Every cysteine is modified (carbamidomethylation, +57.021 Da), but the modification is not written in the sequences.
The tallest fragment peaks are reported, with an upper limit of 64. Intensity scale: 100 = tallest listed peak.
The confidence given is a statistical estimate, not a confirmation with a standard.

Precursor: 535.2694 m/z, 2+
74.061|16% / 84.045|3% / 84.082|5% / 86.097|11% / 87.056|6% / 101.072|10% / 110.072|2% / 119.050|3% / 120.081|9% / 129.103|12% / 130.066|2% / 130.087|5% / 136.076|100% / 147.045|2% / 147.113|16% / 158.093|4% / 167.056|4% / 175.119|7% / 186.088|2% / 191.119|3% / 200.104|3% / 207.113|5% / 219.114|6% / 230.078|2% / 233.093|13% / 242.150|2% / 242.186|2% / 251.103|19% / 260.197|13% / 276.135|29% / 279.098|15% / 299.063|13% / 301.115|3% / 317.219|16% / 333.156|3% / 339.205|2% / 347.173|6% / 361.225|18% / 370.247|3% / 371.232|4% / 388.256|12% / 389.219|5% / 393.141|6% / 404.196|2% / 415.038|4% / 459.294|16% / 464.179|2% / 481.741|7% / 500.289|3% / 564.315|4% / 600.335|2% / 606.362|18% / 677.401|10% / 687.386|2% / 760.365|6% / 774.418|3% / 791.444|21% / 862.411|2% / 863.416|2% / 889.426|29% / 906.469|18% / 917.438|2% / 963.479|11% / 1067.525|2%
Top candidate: YDNAFAQLK
Certainty: high, 99%
Formula: C49H72N12O15
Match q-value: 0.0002
Explained peaks:
84.045,imm Q-17
84.082,imm K-17
86.097,imm L/I
87.056,imm N
101.072,imm Q
120.081,imm F
129.103,y1-18
130.087,y1-17
136.076,imm Y
147.113,y1
158.093,internal NA-28
186.088,internal NA
191.119,internal AF-28
200.104,internal AQ
219.114,internal AF
230.078,internal DN
242.150,internal QL
242.186,y2-18
251.103,a2
260.197,y2
279.098,b2
301.115,internal DNA
333.156,internal NAF
339.205,y6^2+
347.173,internal FAQ
370.247,y3-18
371.232,y3-17
388.256,y3
393.141,b3
404.196,internal NAFA
459.294,y4
464.179,b4
606.362,y5
677.401,y6
774.418,y7-17
791.444,y7
906.469,y8

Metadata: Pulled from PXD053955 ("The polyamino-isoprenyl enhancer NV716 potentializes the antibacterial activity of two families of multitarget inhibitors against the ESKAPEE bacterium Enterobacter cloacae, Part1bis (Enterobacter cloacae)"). The sample is from Enterobacter cloacae. The sample was digested using trypsin. Instrument of acquisition: Q Exactive Plus. Processing: isotope clusters collapsed and converted to charge 1; other peaks left as measured.